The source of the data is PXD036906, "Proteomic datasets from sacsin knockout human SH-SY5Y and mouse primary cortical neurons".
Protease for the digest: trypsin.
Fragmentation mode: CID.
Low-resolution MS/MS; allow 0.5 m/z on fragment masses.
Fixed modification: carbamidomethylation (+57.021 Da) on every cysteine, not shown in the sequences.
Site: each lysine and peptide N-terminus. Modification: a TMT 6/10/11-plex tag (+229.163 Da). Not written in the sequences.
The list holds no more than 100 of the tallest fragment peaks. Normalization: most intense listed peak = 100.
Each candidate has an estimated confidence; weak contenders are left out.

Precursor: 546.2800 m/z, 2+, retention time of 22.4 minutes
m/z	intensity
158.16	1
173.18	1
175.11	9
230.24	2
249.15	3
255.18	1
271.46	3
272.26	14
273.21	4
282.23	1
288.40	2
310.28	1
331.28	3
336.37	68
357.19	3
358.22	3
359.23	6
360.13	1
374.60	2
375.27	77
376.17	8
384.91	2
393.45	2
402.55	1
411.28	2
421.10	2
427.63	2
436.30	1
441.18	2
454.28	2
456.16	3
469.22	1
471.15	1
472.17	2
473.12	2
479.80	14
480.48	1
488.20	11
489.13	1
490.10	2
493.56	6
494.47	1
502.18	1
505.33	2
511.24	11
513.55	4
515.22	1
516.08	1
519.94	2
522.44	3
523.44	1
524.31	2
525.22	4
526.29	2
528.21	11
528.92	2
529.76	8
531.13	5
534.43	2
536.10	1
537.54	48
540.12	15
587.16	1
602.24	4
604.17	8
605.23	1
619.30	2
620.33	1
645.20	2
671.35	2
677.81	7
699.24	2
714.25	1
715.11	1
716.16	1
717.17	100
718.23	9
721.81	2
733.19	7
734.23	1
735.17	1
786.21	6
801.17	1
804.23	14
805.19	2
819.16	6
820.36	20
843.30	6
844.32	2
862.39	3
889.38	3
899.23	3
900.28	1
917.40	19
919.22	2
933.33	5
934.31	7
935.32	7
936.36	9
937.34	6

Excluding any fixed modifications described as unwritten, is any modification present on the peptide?
No modifications to list.

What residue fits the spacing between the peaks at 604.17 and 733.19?
A gap of 129.02 fits glutamate (E), residue mass 129.04.

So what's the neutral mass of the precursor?
1090.545 Da, which is the difference m/z − 1.00728 multiplied by 2.

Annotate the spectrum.
b4 (717.17) | y3 (375.27) | precursor-18^2+ (537.54) | b6 (917.40) | b5 (804.23) | b2 (488.20) | b4 13C (718.23) | y1 (175.11) | y3 13C (376.17) | y5 (604.17) | y6 (733.19) | b5-18 (786.21) | b1 (359.23) | b3 (602.24) | b6-18 (899.23) | a6 (889.38) | a1 (331.28) | y3-18 (357.19) | y4-18 (472.17) | b5 13C (805.19) | y5 13C (605.23) | y6 13C (734.23) | b6-18 13C (900.28) | b2 13C (489.13) | b1 13C (360.13)

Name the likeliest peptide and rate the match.
EENDSLR - 0.99

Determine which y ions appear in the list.
y1, y3, y5 and y6.

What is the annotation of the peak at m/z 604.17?
The ion at m/z 604.17 is y5, corresponding to the last 5 residues (NDSLR), charge 1+.

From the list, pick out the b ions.
b1, b2, b3, b4, b5 and b6.